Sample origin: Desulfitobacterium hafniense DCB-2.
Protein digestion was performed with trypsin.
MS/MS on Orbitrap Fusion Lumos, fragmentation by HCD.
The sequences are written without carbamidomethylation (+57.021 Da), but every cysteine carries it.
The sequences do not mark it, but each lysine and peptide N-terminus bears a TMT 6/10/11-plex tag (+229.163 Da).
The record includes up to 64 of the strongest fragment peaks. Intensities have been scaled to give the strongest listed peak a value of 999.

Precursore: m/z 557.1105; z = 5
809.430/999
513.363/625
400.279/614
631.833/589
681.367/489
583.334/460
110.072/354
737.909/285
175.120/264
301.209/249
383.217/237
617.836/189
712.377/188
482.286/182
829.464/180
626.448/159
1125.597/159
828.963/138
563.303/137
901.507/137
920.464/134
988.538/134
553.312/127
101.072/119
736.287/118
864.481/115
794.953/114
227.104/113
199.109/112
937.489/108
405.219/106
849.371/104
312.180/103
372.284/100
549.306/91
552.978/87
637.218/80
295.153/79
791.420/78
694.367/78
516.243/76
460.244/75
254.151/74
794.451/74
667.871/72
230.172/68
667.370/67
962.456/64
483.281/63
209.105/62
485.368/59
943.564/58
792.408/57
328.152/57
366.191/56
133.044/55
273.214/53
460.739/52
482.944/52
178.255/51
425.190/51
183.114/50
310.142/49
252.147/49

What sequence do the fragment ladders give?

Since the precursor at m/z 557.1105 has charge 5+, its neutral mass is 2780.516 Da.

y fragments, read from the C-terminus, starting with one water and one proton (19.018):
y1 175.120: +156.102 = R
y2 312.180: +137.060 = H
y3 383.217: +71.037 = A
y4 482.286: +99.069 = V
y5 583.334: +101.048 = T
y6 712.377: +129.043 = E
y7 809.430: +97.053 = P
y8 937.489: +128.059 = Q
Mass difference, last y ion to MH+: 1844.03 = an unread stretch

From the N-terminus, the b series, with one proton (1.007) as its origin:
b1 301.209: +300.202 = A with the terminal +229.16
b2 400.279: +99.070 = V
b3 513.363: +113.084 = L/I
b4 626.448: +113.085 = L/I
b6 901.507: +275.059 = a gap (could be C(+57.02) + D, in either order)
b7 988.538: +87.031 = S
b8 1125.597: +137.059 = H

From b 1125.597, y 937.489 and the neutral mass: 719.44 = an unread stretch

So far the sequence reads AVLL<275.059>SH<719.44>QPETVAHR, with masses in place of the unread parts. Any L could be I.

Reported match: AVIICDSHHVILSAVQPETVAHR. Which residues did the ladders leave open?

Gap 275.059 -> C(cam)D (275.058)
Gap 719.44 -> HVILSAV (719.433)
Calculated mass 2780.496 Da; observed 2780.516 Da.

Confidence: firm, 99%
Ion assignments: 101.072 is imm(Q); 110.072 is imm(H); 133.044 is imm(C(cam)); 175.120 is y1; 199.109 is int. PE-28; 209.105 is int. AH; 227.104 is int. PE; 230.172 is tag ion; 273.214 is a1; 295.153 is y2-17; 301.209 is b1; 310.142 is int. PET-18; 312.180 is y2; 328.152 is int. PET; 366.191 is y3-17; 372.284 is a2; 383.217 is y3; 400.279 is b2; 405.219 is y7^2; 460.244 is y8-18^2; 460.739 is y8-17^2; 482.286 is y4; 485.368 is a3; 513.363 is b3; 552.978 is y15^3; 553.312 is y15^3 isotope; 563.303 is b8^2; 583.334 is y5; 626.448 is b4; 631.833 is b9^2; 681.367 is b10^2; 694.367 is y6-18; 712.377 is y6; 737.909 is b11^2; 791.420 is y7-18; 792.408 is y7-17; 794.451 is b12^2; 794.953 is b12^2 isotope; 809.430 is y7; 828.963 is y15^2; 829.464 is y15^2 isotope; 864.481 is b14-18^2; 901.507 is b6; 920.464 is y8-17; 937.489 is y8; 988.538 is b7; 1125.597 is b8